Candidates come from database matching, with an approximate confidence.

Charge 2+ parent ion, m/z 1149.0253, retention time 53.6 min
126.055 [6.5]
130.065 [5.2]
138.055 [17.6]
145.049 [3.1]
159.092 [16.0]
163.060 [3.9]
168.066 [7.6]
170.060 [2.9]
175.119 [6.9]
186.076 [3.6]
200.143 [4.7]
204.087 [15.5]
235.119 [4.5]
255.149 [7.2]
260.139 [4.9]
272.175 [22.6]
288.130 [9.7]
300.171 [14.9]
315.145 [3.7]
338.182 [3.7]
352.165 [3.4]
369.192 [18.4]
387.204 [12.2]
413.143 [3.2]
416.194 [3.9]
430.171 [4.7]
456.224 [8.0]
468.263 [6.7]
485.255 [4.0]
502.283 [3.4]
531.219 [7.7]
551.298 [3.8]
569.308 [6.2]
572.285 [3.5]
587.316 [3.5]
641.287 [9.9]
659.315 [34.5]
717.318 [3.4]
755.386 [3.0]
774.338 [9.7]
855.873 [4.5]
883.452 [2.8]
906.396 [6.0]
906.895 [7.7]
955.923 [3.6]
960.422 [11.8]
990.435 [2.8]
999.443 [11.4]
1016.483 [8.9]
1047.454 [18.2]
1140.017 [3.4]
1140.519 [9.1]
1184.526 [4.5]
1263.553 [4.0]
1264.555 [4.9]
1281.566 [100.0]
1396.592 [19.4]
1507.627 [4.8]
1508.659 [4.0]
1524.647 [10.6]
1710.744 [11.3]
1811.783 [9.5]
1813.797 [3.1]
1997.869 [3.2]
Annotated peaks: 159.09: Imm-W | 175.12: y(1) | 235.12: internal PH | 272.18: a(2) | 300.17: b(2) | 315.15: internal WQ | 338.18: y(2) | 369.19: b(3)-H2O | 387.20: b(3) | 416.19: internal TWQ | 430.17: internal WQD | 468.26: b(4)-H2O | 485.26: y(3) | 531.22: internal TWQD | 569.31: b(5)-H2O | 572.29: y(4) | 587.32: b(5) | 641.29: y(10) 2+ | 659.32: y(5) | 755.39: b(6)-H2O | 774.34: y(6) | 855.87: y(13) 2+ | 883.45: b(7)-H2O | 906.40: y(14) 2+ | 906.90: b(15) 2+ | 955.92: y(15) 2+ | 960.42: y(7) | 990.44: y(16)-H2O 2+ | 999.44: y(16) 2+ | 1016.48: b(8) | 1047.45: y(8) | 1140.02: precursor-H2O 2+ | 1140.52: precursor-NH3 2+ | 1184.53: y(9) | 1263.55: y(10)-H2O | 1264.56: y(10)-NH3 | 1281.57: y(10) | 1396.59: y(11) | 1507.63: y(12)-NH3 | 1524.65: y(12) | 1710.74: y(13) | 1811.78: y(14) | 1997.87: y(16)
Putative IDs: {"WLSVTWQDPHSWN[+0.9840]SSFYR": "high, 99%"}
PTMs: deamidation on N13; Elemental formula: C108H141N27O30; Theoretical neutral mass: 2296.0338 Da; Protein: Interleukin-6 receptor subunit alpha (IL6R, P08887); Taxon: Homo sapiens; Residues whose order the peaks leave open: W1-L2

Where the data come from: Sample: Homo sapiens. The digestion used trypsin. MS/MS fragmentation: HCD.